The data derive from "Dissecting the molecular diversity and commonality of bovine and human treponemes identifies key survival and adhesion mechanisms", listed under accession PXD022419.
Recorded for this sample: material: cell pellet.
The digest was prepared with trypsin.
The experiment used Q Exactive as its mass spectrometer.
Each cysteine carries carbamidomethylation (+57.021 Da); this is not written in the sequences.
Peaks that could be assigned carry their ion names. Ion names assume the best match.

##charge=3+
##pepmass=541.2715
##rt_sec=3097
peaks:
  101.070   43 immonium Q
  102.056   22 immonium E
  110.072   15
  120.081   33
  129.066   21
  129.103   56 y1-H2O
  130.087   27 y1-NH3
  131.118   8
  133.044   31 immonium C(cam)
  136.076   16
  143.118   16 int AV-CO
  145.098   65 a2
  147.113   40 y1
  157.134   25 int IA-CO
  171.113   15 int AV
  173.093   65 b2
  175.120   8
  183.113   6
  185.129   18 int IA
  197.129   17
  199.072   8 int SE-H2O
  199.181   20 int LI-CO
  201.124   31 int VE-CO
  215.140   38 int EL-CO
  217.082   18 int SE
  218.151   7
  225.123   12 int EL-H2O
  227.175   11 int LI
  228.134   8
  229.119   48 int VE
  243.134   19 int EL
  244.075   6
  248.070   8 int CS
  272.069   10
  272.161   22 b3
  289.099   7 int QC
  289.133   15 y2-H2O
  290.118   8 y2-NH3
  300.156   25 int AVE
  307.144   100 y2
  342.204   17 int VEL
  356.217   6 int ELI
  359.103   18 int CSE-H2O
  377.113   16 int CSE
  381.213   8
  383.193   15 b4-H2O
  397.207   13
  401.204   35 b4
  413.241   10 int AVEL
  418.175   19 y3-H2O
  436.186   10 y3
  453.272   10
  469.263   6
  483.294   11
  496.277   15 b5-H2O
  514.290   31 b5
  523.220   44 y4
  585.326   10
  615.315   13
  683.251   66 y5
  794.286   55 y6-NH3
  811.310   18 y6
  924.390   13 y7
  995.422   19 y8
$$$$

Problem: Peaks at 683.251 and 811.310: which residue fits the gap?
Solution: The distance between the peaks is 128.059, which fits the residue mass of glutamine (Q), 128.059.

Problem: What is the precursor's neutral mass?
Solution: Evaluating 3 × (m/z − 1.00728) gives 1620.793 Da.

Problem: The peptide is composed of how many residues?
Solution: 14 residues long.

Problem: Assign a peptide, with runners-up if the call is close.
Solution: TAVELIALQCSECK (prob. 0.99)

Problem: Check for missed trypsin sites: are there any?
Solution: No missed cleavages.

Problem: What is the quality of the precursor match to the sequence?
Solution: The theoretical m/z is 541.2690, which gives an error of +4.6 ppm.

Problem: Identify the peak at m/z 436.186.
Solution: For m/z 436.186, the assignment is y3: the last 3 residues (ECK), charge 1+.